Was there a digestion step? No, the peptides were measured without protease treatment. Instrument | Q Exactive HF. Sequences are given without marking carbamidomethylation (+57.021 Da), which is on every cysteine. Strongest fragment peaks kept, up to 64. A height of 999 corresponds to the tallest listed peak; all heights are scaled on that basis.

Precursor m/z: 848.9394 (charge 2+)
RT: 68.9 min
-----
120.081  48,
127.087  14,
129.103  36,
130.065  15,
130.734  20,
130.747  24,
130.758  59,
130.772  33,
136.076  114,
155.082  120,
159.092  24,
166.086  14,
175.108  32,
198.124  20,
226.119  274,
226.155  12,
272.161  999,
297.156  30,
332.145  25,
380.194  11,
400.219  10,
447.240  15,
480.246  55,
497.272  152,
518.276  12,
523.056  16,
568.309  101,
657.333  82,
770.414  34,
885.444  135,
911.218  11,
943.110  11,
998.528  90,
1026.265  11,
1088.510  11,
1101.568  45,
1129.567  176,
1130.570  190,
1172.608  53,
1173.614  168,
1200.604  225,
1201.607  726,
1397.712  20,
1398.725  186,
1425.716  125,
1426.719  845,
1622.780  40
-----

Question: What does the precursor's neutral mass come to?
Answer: Take the m/z, subtract 1.00728, multiply what remains by 2, and you get 1695.864 Da.

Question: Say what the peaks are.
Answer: 175.108: y(2) +GV | 272.161: y(3) +P | 400.219: y(4) +Q | 497.272: y(5) +P | 568.309: y(6) +A | 657.333: b(6) | 770.414: b(7) +I | 885.444: b(8) +D | 998.528: b(9) +L | 1129.567: b(10) +M | 1200.604: b(11) +A | 1425.716: b(13) +PQ | 480.246: y(5)-NH3 | 1101.568: a(10) | 1172.608: a(11) | 127.087: int. PG-CO | 155.082: int. PG | 198.124: int. PQ-CO | 226.119: int. PQ | 297.156: int. APQ | 380.194: int. PQPG | 1130.570: b(10)+i

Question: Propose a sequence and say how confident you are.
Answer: ARNLSDIDLMAPQPGV, 0.99

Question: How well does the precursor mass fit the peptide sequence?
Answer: The theoretical value, m/z 848.9380, yields a relative error of +1.7 ppm.